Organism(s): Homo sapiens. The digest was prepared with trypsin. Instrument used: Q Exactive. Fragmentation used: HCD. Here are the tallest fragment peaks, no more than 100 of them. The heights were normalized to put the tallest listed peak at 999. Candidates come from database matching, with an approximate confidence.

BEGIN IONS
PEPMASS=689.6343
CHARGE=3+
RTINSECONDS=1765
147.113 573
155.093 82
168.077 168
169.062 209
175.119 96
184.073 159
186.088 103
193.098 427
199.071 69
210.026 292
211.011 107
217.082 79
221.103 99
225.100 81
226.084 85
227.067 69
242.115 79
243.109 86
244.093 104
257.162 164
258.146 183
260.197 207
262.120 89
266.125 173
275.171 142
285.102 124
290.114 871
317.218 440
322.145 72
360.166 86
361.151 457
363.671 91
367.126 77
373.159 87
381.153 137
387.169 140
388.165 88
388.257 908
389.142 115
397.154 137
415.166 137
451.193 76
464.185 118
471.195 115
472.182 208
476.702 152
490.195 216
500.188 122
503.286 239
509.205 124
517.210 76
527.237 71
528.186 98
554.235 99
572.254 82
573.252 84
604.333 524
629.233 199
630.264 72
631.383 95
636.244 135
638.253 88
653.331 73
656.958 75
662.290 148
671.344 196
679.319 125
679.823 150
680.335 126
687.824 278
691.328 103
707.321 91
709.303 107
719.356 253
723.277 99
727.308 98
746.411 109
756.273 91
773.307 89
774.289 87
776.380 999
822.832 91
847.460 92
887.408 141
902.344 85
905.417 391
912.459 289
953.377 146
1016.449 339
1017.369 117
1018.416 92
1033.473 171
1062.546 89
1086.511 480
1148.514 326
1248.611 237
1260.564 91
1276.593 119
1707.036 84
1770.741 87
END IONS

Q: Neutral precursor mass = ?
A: Subtract 1.00728 from the m/z and multiply the result by 3: 2065.881 Da.

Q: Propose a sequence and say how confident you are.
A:
1. QGGYTM(ox)HQDQEGDTDAGLK, 0.99

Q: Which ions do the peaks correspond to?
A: 147.113 -> y1; 168.077 -> b2-H2O; 169.062 -> b2-NH3; 186.088 -> b2; 199.071 -> int. DT-H2O; 217.082 -> int. DT; 225.100 -> b3-H2O; 226.084 -> b3-NH3; 243.109 -> b3; 244.093 -> int. QD; 260.197 -> y2; 266.125 -> int. HQ; 285.102 -> int. M(ox)H; 317.218 -> y3; 381.153 -> int. HQD; 388.165 -> b4-H2O; 388.257 -> y4; 389.142 -> b4-NH3; 451.193 -> b8-H2O++; 490.195 -> b5-NH3; 503.286 -> y5; 528.186 -> int. M(ox)HQD; 604.333 -> y6; 630.264 -> y12-NH3++; 636.244 -> b6-H2O; 707.321 -> y13++; 719.356 -> y7; 723.277 -> b13-H2O++; 773.307 -> b7-H2O; 774.289 -> b7-NH3; 776.380 -> y8; 822.832 -> y15-NH3++; 887.408 -> y9-H2O; 902.344 -> b8-NH3; 905.417 -> y9; 1016.449 -> y10-NH3; 1017.369 -> b9-NH3; 1033.473 -> y10; 1148.514 -> y11

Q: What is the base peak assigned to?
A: The peak at m/z 776.380 is the ion y8, which here means the last 8 residues (GDTDAGLK), charge 1+.